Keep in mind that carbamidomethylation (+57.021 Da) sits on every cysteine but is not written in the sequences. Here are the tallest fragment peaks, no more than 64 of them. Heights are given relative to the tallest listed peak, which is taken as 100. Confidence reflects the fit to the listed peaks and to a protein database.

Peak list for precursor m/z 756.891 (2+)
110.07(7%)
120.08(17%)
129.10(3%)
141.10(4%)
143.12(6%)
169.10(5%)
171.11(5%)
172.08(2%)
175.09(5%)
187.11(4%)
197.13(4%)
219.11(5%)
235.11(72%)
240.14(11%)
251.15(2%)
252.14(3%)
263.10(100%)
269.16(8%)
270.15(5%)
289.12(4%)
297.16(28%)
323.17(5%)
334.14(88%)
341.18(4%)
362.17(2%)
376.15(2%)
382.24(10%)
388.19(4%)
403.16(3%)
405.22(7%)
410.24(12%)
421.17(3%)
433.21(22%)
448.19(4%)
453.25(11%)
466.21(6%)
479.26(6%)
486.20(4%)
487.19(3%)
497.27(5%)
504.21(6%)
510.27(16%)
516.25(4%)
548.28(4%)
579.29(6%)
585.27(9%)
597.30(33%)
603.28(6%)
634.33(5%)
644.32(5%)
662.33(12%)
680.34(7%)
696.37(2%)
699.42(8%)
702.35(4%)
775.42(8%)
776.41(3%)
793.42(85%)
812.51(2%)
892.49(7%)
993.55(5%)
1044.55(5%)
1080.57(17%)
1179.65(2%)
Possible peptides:
#1 DFAVSTVPVSGPSHL, 99%
Modifications: none | Protein match: Putative hydrolase DDAH2 (DDAH2, O95865) | Residues: 158-172 | Protein's organism: Homo sapiens | Neutral mass: 1511.767 Da | Order not shown by the fragments: D1-F2, P12-S13, H14-L15
Peak annotations:
immonium H 110.07
immonium F 120.08
AV-CO internal 143.12
VS-H2O internal 169.10
AV internal 171.11
VS internal 187.11
VP internal 197.13
FA internal 219.11
a2 235.11
y2-H2O 251.15
b2 263.10
y2 269.16
b3 334.14
PVSG internal 341.18
a4 405.22
b4 433.21
y4 453.25
y10^2 497.27
y5 510.27
y6-H2O 579.29
y6 597.30
b6-H2O 603.28
y7 696.37
b7-H2O 702.35
y8-H2O 775.42
y8 793.42
y9 892.49
y10 993.55
y11 1080.57
y12 1179.65

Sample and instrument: In terms of species, the sample is from Homo sapiens. Acquired with HCD fragmentation.